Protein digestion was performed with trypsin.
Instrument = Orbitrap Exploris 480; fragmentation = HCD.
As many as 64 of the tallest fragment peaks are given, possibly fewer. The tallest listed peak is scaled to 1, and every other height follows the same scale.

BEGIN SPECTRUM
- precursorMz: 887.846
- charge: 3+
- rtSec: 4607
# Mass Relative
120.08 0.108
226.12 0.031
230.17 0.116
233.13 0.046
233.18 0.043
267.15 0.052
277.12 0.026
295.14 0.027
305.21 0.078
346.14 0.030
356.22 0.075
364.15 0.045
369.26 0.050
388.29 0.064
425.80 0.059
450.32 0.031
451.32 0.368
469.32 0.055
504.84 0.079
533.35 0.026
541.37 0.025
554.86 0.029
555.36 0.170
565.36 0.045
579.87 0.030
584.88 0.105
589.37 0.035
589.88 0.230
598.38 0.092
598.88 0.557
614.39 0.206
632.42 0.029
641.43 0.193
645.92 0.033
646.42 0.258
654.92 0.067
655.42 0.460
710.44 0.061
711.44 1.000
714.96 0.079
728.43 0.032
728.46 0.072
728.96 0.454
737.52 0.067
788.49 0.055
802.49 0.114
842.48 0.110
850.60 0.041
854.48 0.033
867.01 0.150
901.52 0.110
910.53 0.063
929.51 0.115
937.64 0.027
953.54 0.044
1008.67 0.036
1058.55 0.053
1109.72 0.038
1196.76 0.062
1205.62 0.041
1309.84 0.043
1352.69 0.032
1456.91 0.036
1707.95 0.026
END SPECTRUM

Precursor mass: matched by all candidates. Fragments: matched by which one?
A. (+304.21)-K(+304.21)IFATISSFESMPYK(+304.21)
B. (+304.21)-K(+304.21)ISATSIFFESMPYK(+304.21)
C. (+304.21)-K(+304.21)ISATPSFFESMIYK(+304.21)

Answer: B
Compare the matched b and y ions: 17 for A, 28 for B and 12 for C.

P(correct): 0.99
Fragment ions: 711.44 -> y3, 598.88 -> b6 2+, 655.42 -> b7 2+, 728.96 -> b8 2+, 451.32 -> y1, 646.42 -> b7-H2O 2+, 589.88 -> b6-H2O 2+, 614.39 -> y2, 555.36 -> b5 2+, 867.01 -> b10 2+, 929.51 -> y5, 802.49 -> b9 2+, 901.52 -> b11-H2O 2+, 842.48 -> y4, 120.08 -> immonium F, 504.84 -> b4 2+, 305.21 -> intact tag, 356.22 -> y3 2+, 737.52 -> b1, 910.53 -> b11 2+, 1196.76 -> b6, 425.80 -> b2 2+, 469.32 -> b3 2+, 1058.55 -> y6, 267.15 -> int(FF-CO), 369.26 -> b1 2+, 364.15 -> int(FES), 1309.84 -> b7, 1205.62 -> y7, 850.60 -> b2, 1109.72 -> b5, 1456.91 -> b8, 1008.67 -> b4, 1352.69 -> y8, 346.14 -> int(FES-H2O), 295.14 -> int(FF), 937.64 -> b3, 277.12 -> int(FE)